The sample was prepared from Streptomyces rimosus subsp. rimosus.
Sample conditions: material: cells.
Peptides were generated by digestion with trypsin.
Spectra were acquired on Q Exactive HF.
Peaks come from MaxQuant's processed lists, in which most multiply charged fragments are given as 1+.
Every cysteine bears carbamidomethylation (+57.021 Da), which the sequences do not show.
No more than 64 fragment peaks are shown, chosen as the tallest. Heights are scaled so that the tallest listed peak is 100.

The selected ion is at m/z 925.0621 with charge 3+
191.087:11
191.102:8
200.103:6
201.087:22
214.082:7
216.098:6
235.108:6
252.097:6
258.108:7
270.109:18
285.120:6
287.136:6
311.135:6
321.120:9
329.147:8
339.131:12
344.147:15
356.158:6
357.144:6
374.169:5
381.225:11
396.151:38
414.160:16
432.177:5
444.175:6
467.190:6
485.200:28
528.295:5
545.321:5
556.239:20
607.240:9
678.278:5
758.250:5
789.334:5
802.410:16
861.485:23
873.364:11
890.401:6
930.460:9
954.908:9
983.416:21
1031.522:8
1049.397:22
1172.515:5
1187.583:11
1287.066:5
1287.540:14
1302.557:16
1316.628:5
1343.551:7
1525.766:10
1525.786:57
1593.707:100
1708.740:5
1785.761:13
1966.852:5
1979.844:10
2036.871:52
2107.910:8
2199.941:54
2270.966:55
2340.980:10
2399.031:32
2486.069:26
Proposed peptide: EASSGAAYAGEADPYRKPGDEDEDTTA (high)
Modifications: none
Precursor mass error: +0.4 ppm
Bond coverage: 14 of 26
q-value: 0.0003
Source protein: Ribosome-binding factor A (rbfA, A0ABY3YX33)
Position in protein: 122-148
Protein's organism: Streptomyces rimosus
Observed mass: 2772.164 Da
Matched peaks:
| m/z | ion |
|---|---|
| 1593.707 | y14 |
| 2270.966 | y21 |
| 2199.941 | y20 |
| 2036.871 | y19 |
| 2399.031 | y23 |
| 485.200 | b6-H2O |
| 2486.069 | y24 |
| 1049.397 | y10 |
| 201.087 | b2 |
| 983.416 | y18^2+ |
| 556.239 | b7-H2O |
| 270.109 | b3-H2O |
| 414.160 | b5-H2O |
| 954.908 | y17^2+ |
| 329.147 | internal-AGEA |
| 191.102 | y2 |
| 258.108 | internal-AGE |
| 235.108 | internal-AY |
| 216.098 | internal-SGA |
| 890.401 | y16^2+ |
| 200.103 | internal-GAA |
| 357.144 | b4-H2O |
| 287.136 | internal-SGAA |
| 432.177 | b5 |
| 1708.740 | y15 |
| 545.321 | internal-PYRK |
| 1287.066 | y25^2+ |